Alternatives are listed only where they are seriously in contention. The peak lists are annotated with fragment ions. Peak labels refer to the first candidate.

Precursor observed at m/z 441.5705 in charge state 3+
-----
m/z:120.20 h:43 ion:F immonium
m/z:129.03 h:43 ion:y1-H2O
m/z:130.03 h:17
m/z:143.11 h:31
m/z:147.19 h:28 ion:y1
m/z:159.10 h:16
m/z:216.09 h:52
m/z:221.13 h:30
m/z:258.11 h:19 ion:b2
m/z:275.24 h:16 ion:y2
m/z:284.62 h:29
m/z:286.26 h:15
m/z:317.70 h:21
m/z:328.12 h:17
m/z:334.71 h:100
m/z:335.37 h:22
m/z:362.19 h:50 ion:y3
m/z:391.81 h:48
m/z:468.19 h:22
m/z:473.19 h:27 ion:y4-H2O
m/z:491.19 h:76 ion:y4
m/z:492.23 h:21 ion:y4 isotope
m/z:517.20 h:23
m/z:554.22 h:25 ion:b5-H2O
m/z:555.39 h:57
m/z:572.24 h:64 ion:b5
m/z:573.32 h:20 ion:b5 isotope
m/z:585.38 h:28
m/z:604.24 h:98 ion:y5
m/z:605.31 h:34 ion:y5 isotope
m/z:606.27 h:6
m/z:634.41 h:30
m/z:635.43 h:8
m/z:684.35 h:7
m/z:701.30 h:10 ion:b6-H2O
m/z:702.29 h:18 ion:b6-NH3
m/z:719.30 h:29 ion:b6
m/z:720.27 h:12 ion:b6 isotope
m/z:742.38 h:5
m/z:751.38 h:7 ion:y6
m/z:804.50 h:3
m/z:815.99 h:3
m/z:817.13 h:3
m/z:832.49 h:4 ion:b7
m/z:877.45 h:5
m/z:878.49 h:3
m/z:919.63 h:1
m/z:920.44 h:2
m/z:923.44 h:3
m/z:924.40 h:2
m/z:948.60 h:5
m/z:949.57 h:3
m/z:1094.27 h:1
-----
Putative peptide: KELNSFLESQK
Match confidence: 0.99
Modifications: none | Chemical formula: C58H95N15O20 | Monoisotopic mass: 1321.6878 Da | Matched intensity: 51% | Cleavages seen: 7 of 10 | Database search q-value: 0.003 | Protein match: Serine/threonine-protein kinase TAO1 (Taok1, Q5F2E8)

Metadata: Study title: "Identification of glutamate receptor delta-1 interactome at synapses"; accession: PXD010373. Sample origin: Mus musculus. The sample: strain: Swiss; material: brain synaptic membrane fraction; time: postnatal day 15; extract: immunoprecipitation, on-bead tryptic digest. Digestion protease: trypsin. Acquisition details: instrument Orbitrap Fusion Lumos, fragmentation HCD. Fragment masses are of low resolution, good to about 0.5 m/z.